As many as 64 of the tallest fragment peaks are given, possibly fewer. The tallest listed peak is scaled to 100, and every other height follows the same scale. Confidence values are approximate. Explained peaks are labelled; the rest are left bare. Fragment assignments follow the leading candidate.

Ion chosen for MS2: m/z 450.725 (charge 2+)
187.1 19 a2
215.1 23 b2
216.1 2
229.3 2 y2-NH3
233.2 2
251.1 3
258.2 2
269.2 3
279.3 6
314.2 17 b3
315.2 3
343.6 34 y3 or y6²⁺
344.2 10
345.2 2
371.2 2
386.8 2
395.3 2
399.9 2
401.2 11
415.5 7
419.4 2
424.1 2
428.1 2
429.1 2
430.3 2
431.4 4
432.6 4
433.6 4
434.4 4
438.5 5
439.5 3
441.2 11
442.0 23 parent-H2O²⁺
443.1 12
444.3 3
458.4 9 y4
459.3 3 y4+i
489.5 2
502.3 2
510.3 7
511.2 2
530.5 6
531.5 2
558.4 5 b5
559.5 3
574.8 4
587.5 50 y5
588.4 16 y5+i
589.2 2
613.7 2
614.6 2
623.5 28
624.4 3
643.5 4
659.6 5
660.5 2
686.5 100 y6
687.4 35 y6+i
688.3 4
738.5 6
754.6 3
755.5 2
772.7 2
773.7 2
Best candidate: DVVEDPAR, probable
Modifications: none; Chemical formula: C37H61N11O15; Explained intensity: 61%; Bond coverage: 4 of 7; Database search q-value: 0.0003; Observed mass: 899.435 Da; Order not shown by the fragments: D1-V2, P6-R8

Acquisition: Sample source (organism): Selaginella moellendorffii. Sample details: run type: fraction series; material: green tissue; extract: native protein extract, size exclusion chromatography; fraction: SEC fraction 05. The digestion used trypsin. Spectra were acquired on Orbitrap Fusion Lumos. Fragments were measured at unit resolution, so match them within 0.5 m/z.